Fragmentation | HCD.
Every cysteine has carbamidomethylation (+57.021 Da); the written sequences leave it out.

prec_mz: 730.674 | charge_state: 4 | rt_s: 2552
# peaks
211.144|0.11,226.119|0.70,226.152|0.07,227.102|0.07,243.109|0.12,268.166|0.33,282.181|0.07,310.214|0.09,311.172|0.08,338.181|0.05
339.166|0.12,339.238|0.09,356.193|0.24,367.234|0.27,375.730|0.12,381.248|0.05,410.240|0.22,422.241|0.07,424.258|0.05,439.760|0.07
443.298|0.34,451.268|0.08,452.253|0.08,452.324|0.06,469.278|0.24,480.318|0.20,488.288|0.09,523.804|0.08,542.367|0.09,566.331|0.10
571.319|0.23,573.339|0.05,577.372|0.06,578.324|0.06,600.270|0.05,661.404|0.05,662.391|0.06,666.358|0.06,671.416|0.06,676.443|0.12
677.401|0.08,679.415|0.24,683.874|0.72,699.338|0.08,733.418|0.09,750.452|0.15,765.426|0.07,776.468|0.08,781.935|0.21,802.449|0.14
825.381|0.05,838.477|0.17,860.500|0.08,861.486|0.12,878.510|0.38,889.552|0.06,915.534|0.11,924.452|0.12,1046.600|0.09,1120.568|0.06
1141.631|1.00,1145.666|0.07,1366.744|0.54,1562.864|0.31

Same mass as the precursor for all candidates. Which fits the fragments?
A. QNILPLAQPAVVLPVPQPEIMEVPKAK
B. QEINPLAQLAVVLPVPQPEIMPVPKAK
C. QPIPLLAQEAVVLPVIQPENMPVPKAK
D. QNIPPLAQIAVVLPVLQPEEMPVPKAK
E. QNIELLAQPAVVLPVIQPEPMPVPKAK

Result: A, QNILPLAQPAVVLPVPQPEIMEVPKAK.

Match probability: 99%
Identified fragments:
* 211.144 = int LP
* 226.119 = int QP
* 227.102 = int PE
* 243.109 = b2
* 268.166 = int PAV
* 282.181 = int PLA
* 310.214 = int VLP
* 338.181 = b3-H2O
* 339.166 = b3-NH3
* 356.193 = b3
* 367.234 = int PAVV
* 410.240 = int PLAQ
* 422.241 = int PVPQ
* 443.298 = y4
* 451.268 = b4-H2O
* 452.253 = b4-NH3
* 469.278 = b4
* 480.318 = int PAVVL
* 542.367 = y5
* 566.331 = b5
* 571.319 = y10++
* 577.372 = int PAVVLP
* 600.270 = int PEIME
* 661.404 = b6-H2O
* 662.391 = b6-NH3
* 679.415 = b6
* 683.874 = y12++
* 699.338 = int PEIMEV
* 750.452 = b7
* 781.935 = y14++
* 802.449 = y7
* 838.477 = y15++
* 860.500 = b8-H2O
* 861.486 = b8-NH3
* 878.510 = b8
* 915.534 = y8
* 1046.600 = b10
* 1141.631 = y10
* 1145.666 = b11
* 1366.744 = y12
* 1562.864 = y14